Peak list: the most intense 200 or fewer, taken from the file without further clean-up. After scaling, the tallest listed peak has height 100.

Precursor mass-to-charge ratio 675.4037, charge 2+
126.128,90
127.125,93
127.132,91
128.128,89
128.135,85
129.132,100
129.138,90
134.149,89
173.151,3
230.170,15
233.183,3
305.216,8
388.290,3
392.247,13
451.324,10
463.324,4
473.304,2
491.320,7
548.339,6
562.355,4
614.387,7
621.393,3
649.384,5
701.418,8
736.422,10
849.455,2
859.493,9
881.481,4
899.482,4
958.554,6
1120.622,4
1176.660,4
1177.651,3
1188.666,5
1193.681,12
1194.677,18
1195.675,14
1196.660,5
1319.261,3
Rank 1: (tmtpro)-SVGTSYK(tmtpro)
Certainty: 99%
Mods: a TMTpro tag on the N-terminus and a TMTpro tag on K7
Precursor error: +6.0 ppm
Share of listed intensity explained: 89%
Bonds covered: 6 of 6
From protein: Delta and Notch-like epidermal growth factor-related receptor (Dner, Q8JZM4)
Protein positions: 484-490
Protein's organism: Mus musculus
Annotation: 451.324 = y1 | 614.387 = y2 | 701.418 = y3 | 859.493 = y5 | 958.554 = y6 | 392.247 = b1 | 491.320 = b2 | 548.339 = b3 | 649.384 = b4 | 736.422 = b5 | 899.482 = b6 | 473.304 = b2-18 | 881.481 = b6-18 | 463.324 = a2 | 621.393 = a4 | 305.216 = tag ion | 126.128 = tag reporter | 127.125 = tag reporter | 127.132 = tag reporter | 128.128 = tag reporter | 128.135 = tag reporter | 129.132 = tag reporter | 129.138 = tag reporter | 134.149 = tag reporter

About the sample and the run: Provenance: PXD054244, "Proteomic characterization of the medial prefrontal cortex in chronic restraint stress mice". The sample was taken from Mus musculus. Protease: trypsin. The spectra were recorded on Orbitrap Fusion Lumos.